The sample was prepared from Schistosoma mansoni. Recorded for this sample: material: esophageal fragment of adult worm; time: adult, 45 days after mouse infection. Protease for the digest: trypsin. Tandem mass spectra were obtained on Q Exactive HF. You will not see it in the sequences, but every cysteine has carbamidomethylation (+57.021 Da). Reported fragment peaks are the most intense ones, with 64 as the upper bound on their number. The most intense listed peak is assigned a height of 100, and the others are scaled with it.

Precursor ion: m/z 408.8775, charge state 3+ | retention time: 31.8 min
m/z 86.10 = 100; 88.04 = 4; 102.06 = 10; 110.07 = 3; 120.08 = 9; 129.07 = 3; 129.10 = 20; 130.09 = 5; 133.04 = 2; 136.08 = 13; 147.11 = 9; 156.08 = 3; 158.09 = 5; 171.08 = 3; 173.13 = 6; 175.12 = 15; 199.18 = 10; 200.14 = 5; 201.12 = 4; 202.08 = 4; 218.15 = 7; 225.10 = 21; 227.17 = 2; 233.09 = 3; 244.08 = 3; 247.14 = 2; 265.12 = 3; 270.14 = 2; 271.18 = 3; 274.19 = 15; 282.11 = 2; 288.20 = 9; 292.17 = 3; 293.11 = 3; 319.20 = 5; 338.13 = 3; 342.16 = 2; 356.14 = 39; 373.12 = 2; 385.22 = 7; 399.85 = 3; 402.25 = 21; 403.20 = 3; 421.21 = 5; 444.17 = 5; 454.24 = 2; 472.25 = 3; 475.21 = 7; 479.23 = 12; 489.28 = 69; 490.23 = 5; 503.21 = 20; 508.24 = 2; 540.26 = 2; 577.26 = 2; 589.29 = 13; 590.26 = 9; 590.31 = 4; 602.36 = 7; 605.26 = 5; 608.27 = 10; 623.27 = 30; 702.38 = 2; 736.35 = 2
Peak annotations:
86.10 L/I immonium
489.28 y4
623.27 b5
402.25 y3
175.12 y1
136.08 Y immonium
102.06 E immonium
288.20 y2
385.22 y3-NH3
602.36 y5
173.13 internal LS-CO
605.26 b5-H2O
158.09 y1-NH3
490.23 b4-H2O
421.21 b3
88.04 D immonium
202.08 internal SN
201.12 internal LS
292.17 b2
293.11 internal YE
472.25 y4-NH3
271.18 y2-NH3
265.12 internal YE-CO
508.24 b4
736.35 b6
540.26 y9-NH3^2
Likeliest peptide: KYESDLSNLR
Confidence in the match: 99%
Mods: none; Formula: C52H85N15O19; Calculated monoisotopic mass: 1223.6146 Da; Matched intensity: 56%; Backbone bonds with an ion: 8 of 9; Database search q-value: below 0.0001; Precursor neutral mass: 1223.611 Da; Stretches of unproven order: K1-Y2
Further peaks fit a co-eluting peptide: SHMFIECTAK (3+), giving y1 147.11, y2 218.15, b2 225.10, y3 319.20, b3 356.14, y4 479.23, b4 503.21, y5 608.27